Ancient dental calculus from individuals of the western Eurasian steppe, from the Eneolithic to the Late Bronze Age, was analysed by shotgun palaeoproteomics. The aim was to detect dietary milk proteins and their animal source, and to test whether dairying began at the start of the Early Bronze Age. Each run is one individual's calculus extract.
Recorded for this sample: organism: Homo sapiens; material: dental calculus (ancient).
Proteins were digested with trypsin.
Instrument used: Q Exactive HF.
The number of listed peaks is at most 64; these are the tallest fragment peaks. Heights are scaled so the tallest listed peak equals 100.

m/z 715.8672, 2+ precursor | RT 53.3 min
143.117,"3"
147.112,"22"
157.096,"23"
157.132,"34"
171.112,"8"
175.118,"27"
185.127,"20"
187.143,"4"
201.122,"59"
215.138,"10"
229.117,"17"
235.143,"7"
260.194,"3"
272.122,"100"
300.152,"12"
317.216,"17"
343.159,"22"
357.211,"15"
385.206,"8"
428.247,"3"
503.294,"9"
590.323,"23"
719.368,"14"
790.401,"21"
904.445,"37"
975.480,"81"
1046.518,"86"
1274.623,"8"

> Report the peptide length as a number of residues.
14 amino acid residues.

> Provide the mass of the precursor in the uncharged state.
M = (m/z − 1.00728) × 2 = 1429.720 Da.

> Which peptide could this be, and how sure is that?
- GVDIAANAESWGLK (confident)

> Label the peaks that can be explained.
- 143.117: int(GL-28)
- 147.112: y1
- 157.096: b2
- 157.132: int(IA-28)
- 171.112: int(GL)
- 185.127: int(IA)
- 201.122: int(DI-28)
- 229.117: int(DI)
- 260.194: y2
- 272.122: b3
- 300.152: int(DIA)
- 317.216: y3
- 357.211: a4
- 385.206: b4
- 503.294: y4
- 590.323: y5
- 719.368: y6
- 790.401: y7
- 904.445: y8
- 975.480: y9
- 1046.518: y10
- 1274.623: y12

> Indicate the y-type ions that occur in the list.
y1, y2, y3, y4, y5, y6, y7, y8, y9, y10 and y12.